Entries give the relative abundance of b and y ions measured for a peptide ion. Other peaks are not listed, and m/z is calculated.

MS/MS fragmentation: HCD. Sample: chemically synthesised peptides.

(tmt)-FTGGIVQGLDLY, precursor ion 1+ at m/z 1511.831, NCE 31
377.24	18	b1
478.29	17	b2
535.31	12	b3
592.33	46	b4
705.41	98	b5
708.36	3	y6
804.48	85	b6
807.42	1	y7
932.54	68	b7
989.56	42	b8
1102.65	28	b9
1217.67	100	b10
1330.76	24	b11

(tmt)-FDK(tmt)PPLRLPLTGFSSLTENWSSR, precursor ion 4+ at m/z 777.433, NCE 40
175.12	51	y1
262.15	10	y2
349.18	23	y3
377.24	10	b1
425.27	30	b3++
438.28	16	b7+++
473.79	6	b4++
492.27	71	b2
535.26	25	y4
546.02	7	b10+++
578.86	17	b6++
579.70	9	b11+++
598.71	43	b12+++
647.73	22	b13+++
649.31	60	y5
656.91	14	b7++
676.74	22	b14+++
705.75	14	b15+++
713.45	9	b8++
777.13	9	b17+++
778.35	37	y6
818.52	15	b10++
849.52	17	b3
872.49	14	y21+++
879.40	100	y7
897.56	55	b12++
971.09	23	b13++
978.20	9	b22+++
992.48	31	y8
1014.61	16	b14++
1058.12	23	b15++
1079.51	35	y9
1129.60	15	y20++
1166.54	37	y10

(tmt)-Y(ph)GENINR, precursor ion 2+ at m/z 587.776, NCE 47
175.12	100	y1
289.16	11	y2
402.25	9	y3
473.20	23	b1
516.29	16	y4
530.22	23	b2
659.26	33	b3
702.35	5	y6
773.31	51	b4

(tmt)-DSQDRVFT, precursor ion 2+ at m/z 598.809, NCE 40
120.07	15	y1
267.13	24	y2
345.20	39	b1
416.21	100	b5++
432.23	71	b2
465.75	17	b6++
522.30	65	y4
539.28	16	b7++
560.29	50	b3
675.31	87	b4
765.39	23	y6
852.42	49	y7

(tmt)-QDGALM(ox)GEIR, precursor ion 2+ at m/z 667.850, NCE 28
175.12	28	y1
288.20	100	y2
358.23	21	b1
431.73	3	y8++
473.26	62	b2
474.27	12	y4
530.28	3	b3
601.31	17	b4
621.30	2	y5
714.40	9	b5
861.43	3	b6
862.45	17	y8
918.46	1	b7
977.47	4	y9
1047.50	15	b8
1160.58	2	b9

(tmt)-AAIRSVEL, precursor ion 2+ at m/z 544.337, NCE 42
132.10	34	y1
301.21	52	b1
321.22	54	b4++
364.73	29	b5++
372.24	100	b2
414.27	22	b6++
478.79	47	b7++
485.33	78	b3
603.35	11	y5
716.43	13	y6
787.47	29	y7
827.53	8	b6